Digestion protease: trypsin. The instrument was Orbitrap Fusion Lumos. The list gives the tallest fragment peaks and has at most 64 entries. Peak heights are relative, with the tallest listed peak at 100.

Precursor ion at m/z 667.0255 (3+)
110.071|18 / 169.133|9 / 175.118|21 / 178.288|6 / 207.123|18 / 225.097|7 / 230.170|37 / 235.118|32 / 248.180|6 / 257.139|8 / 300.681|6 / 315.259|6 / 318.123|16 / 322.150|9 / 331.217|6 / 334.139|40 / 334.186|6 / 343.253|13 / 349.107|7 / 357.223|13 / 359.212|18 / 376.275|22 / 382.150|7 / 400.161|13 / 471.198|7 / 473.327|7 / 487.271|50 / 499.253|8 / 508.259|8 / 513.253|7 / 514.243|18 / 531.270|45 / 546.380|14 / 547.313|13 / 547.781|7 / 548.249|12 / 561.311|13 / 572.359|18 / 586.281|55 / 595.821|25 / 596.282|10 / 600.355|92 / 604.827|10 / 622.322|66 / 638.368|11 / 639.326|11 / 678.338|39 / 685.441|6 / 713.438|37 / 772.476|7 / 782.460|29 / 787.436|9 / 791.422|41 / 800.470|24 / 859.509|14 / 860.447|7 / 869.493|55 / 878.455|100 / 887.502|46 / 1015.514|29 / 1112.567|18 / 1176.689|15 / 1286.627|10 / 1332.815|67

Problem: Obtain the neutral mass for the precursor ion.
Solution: Computed: 1998.055 Da. Method: (m/z − 1.00728) × 3.

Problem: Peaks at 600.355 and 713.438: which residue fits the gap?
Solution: A residue mass of 113.084, that of leucine or isoleucine (L/I), matches the observed gap of 113.083.

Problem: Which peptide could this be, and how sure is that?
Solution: [TMT6plex]-EQLLSSPHSLFPVC[Carbamidomethyl]R
Probability: 0.99
Other contenders: none

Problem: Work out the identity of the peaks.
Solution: 175.118 y1, 531.270 y4, 678.338 y5, 791.422 y6, 878.455 y7, 1015.514 y8, 508.259 y8++, 1112.567 y9, 1286.627 y11, 359.212 b1, 487.271 b2, 600.355 b3, 713.438 b4, 800.470 b5, 887.502 b6, 561.311 b8++, 604.827 b9++, 318.123 y2-NH3, 514.243 y4-NH3, 860.447 y7-H2O, 499.253 y8-H2O++, 547.781 y9-H2O++, 782.460 b5-H2O, 869.493 b6-H2O, 595.821 b9-H2O++, 331.217 a1, 572.359 a3, 685.441 a4, 772.476 a5, 859.509 a6, 207.123 int PH-CO, 225.097 int HS, 235.118 int PH, 322.150 int SPH, 110.071 immonium H, 230.170 whole tag

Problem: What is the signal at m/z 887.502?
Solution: The signal at m/z 887.502 is annotated b6: the first 6 residues (EQLLSS), charge 1+.

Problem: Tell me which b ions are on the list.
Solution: b1, b2, b3, b4, b5, b6, b8 and b9.

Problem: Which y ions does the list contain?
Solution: y1, y4, y5, y6, y7, y8, y9 and y11.